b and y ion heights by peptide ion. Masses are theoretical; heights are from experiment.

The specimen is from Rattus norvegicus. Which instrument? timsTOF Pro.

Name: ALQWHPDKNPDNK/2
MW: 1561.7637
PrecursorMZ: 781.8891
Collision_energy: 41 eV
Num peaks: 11
313.187 60 b3
473.235 95 y4
499.266 100 b4
587.278 75 y5
636.325 15 b5
715.373 98 y6
848.405 70 b7
927.453 68 y8
1064.512 77 y9
1250.591 43 y10
1302.623 48 b11

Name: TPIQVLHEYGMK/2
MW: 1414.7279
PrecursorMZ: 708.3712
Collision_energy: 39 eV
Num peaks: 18
278.153 60 y2
312.192 23 b3
335.175 45 y3
440.250 72 b4
498.238 53 y4
539.319 56 b5
627.281 100 y5
652.403 46 b6
764.340 53 y6
789.462 48 b7
877.424 88 y7
918.504 13 b8
976.492 41 y8
1081.568 20 b9
1104.551 4 y9
1138.589 17 b10
1217.635 39 y10
1269.630 24 b11

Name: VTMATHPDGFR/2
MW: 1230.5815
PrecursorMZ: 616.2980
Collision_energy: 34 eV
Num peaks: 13
332.164 53 b3
379.209 97 y3
403.201 25 b4
494.236 44 y4
504.249 37 b5
591.289 100 y5
641.308 36 b6
728.347 26 y6
829.395 46 y7
853.387 20 b8
900.432 44 y8
1031.473 34 y9
1132.520 23 y10

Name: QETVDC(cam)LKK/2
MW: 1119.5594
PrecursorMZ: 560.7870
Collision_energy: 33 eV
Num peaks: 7
388.292 34 y3
548.323 43 y4
663.349 100 y5
762.418 42 y6
863.466 57 y7
974.461 17 b8
992.508 45 y8

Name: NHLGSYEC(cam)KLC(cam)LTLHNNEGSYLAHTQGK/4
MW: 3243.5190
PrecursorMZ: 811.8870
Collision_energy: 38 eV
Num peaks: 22
252.109 73 b2
332.193 56 y3
433.241 15 y4
531.272 100 y10²⁺
570.299 16 y5
595.794 42 y11²⁺
641.337 36 y6
672.310 42 b6
754.421 80 y7
778.366 49 y14²⁺
801.353 15 b7
885.432 43 y16²⁺
917.484 7 y8
941.974 58 y17²⁺
961.383 24 b8
1021.989 71 y18²⁺
1061.537 43 y10
1078.531 22 y19²⁺
1190.580 34 y11
1202.562 25 b10
1222.594 29 y21²⁺
1304.623 15 y12

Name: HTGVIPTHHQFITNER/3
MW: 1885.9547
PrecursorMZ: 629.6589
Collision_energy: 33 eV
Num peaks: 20
239.114 47 b2
395.204 49 b4
422.227 49 b8²⁺
508.288 61 b5
519.252 25 y4
522.765 60 y8²⁺
554.786 47 b10²⁺
628.320 83 b11²⁺
632.336 12 y5
690.344 100 y11²⁺
746.886 6 y12²⁺
779.405 12 y6
796.421 33 y13²⁺
824.931 43 y14²⁺
843.447 60 b8
856.929 40 b15²⁺
875.455 42 y15²⁺
907.463 28 y7
1044.522 11 y8
1181.581 17 y9

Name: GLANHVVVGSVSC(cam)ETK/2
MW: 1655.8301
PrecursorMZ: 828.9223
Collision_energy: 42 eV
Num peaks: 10
493.252 54 b5
592.320 74 b6
691.389 76 b7
790.457 51 b8
810.366 100 y7
867.388 68 y8
966.456 47 y9
1033.579 64 b11
1065.525 62 y10
1164.593 81 y11

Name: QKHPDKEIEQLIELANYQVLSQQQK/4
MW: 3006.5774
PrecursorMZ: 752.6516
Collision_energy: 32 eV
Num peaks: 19
403.230 38 y3
531.289 43 y4
553.285 34 b9²⁺
561.301 45 y9²⁺
617.315 98 b10²⁺
618.321 48 y5
618.323 32 y10²⁺
673.857 63 b11²⁺
731.405 54 y6
794.920 56 b13²⁺
830.473 43 y7
851.462 46 b14²⁺
886.981 55 b15²⁺
887.989 74 y15²⁺
944.002 46 b16²⁺
958.532 48 y8
1089.563 100 b18²⁺
1121.595 46 y9
1139.097 57 b19²⁺

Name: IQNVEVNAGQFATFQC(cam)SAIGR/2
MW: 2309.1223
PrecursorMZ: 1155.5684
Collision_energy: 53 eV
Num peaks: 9
584.304 89 b5
663.324 58 y6
797.415 85 b7
868.452 64 b8
925.474 44 b9
1039.499 100 y9
1200.601 55 b11
1442.685 35 y13
1627.765 56 y15

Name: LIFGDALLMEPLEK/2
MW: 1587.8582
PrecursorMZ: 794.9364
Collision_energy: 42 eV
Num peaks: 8
486.292 100 y4
615.335 32 y5
617.329 28 b6
746.375 18 y6
859.459 45 y7
972.543 49 y8
974.538 36 b9
1215.629 24 y11

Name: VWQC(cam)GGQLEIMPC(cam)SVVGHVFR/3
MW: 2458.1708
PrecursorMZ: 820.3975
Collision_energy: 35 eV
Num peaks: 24
414.214 42 b3
421.256 76 y3
574.244 59 b4
579.298 100 y10²⁺
615.336 27 y5
644.818 56 y11²⁺
688.287 22 b6
701.360 80 y12²⁺
714.405 14 y6
765.881 68 y13²⁺
816.346 49 b7
822.423 7 y14²⁺
900.505 6 y8
914.964 49 y16²⁺
943.474 44 y17²⁺
1023.490 51 y18²⁺
1058.472 59 b9
1060.536 41 y9
1087.519 72 y19²⁺
1143.037 42 b20²⁺
1157.588 40 y10
1171.556 15 b10
1302.597 34 b11
1399.650 30 b12